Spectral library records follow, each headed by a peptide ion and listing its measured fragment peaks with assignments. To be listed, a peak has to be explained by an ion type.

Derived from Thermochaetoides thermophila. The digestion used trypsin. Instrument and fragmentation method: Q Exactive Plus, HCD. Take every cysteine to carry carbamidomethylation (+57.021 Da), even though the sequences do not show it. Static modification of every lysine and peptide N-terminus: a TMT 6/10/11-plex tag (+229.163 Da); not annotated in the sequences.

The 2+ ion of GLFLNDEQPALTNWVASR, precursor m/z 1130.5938
120.080	5	F immonium
158.092	6	y1-NH3
159.091	9	W immonium
169.097	7	internal PA
175.118	27	y1
230.170	48	tag ion
259.195	8	a1
262.150	8	y2
282.180	6	internal PAL
287.191	39	b1
301.129	5	internal NW
333.187	19	y3
372.280	41	a2
400.274	72	b2
402.176	6	internal TNW
432.255	13	y4
519.348	27	a3
547.343	99	b3
618.335	15	y5
632.432	15	a4
660.427	47	b4
715.351	7	y6-NH3
732.377	17	y6
746.477	5	a5
774.469	31	b5
833.423	25	y7
889.496	100	b6
946.508	14	y8
990.542	12	a7
1017.546	9	y9
1018.540	61	b7
1097.571	9	y10-NH3
1114.597	95	y10
1118.599	21	a8
1121.596	20	precursor-H2O++
1122.086	71	precursor-NH3++
1128.582	5	b8-H2O
1146.597	76	b8
1225.637	9	b9-H2O
1242.654	32	y11
1314.686	16	b10
1353.685	8	y12-H2O
1371.699	62	y12
1427.764	11	b11
1486.724	18	y13
1583.744	9	y14-NH3
1600.766	27	y14
1642.855	6	b13
1713.848	12	y15
Est. probability: 99%

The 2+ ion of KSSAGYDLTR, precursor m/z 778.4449
175.119	46	y1
230.170	60	tag ion
389.250	84	y3
584.324	41	b7++
587.428	18	b1
640.867	13	b8++
691.392	12	b9++
769.438	46	precursor-H2O++
769.935	81	precursor-NH3++
882.439	12	y8
969.466	30	y9
1052.612	9	b6
1167.641	100	b7
Est. probability: 99%